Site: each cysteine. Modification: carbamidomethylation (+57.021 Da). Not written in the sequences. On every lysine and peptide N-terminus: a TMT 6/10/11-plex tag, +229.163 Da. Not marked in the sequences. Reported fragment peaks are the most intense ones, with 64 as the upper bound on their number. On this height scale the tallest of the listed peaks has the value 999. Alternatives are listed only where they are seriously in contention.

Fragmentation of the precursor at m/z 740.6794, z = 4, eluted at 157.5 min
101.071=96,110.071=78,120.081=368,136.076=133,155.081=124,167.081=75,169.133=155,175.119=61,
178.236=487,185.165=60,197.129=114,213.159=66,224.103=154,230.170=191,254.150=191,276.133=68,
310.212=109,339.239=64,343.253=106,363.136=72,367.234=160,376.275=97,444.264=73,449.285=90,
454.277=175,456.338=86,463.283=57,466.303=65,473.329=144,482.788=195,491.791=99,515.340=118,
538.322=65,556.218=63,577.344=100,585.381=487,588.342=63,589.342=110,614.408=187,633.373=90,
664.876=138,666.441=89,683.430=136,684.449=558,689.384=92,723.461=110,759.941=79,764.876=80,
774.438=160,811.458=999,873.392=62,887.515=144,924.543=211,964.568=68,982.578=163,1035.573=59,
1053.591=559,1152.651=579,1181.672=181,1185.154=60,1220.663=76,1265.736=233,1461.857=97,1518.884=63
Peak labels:
y1 +R	175.119
y5	577.344
y7 +PH	811.458
y8 +I	924.543
y9 +E	1053.591
y10 +V	1152.651
y11 +I	1265.736
y11++	633.373
y13 +PV	1461.857
y14 +G	1518.884
y14++	759.941
b1 +L	343.253
b2 +I	456.338
b3 +E	585.381
b4 +V	684.449
b8	982.578
b10 +AQ	1181.672
y9-H2O	1035.573
b4-H2O	666.441
b5-H2O	723.461
b8-H2O	964.568
internal-GP	155.081
internal-PV-CO	169.133
internal-VI-CO	185.165
internal-PV	197.129
internal-VI	213.159
internal-VGP	254.150
internal-QF	276.133
internal-PVI	310.212
internal-LGPV	367.234
internal-PVIVE	538.322
imm(Q)	101.071
imm(H)	110.071
imm(F)	120.081
tag ion	230.170
What it could be: {"LIEVGPSGAQFLGPVIVEIPHFAALR": 0.99}
Mods: only the fixed ones; Monoisotopic mass: 2958.6898 Da; Bond coverage: 15 of 25; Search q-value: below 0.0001; From protein: Ankyrin 2 (ANK2, A0ABI7YAW4); Organism: Felis catus; Precursor neutral mass: 2958.688 Da; Stretches of unproven order: G5-G8, A9-Q10, F11-L12, P14-V15, P20-H21, F22-L25

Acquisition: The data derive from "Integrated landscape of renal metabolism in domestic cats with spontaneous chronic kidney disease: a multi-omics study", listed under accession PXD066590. The sample was prepared from Felis catus. Sample conditions: material: kidney medulla. The digesting enzyme was trypsin. Data were collected on Orbitrap Fusion Lumos.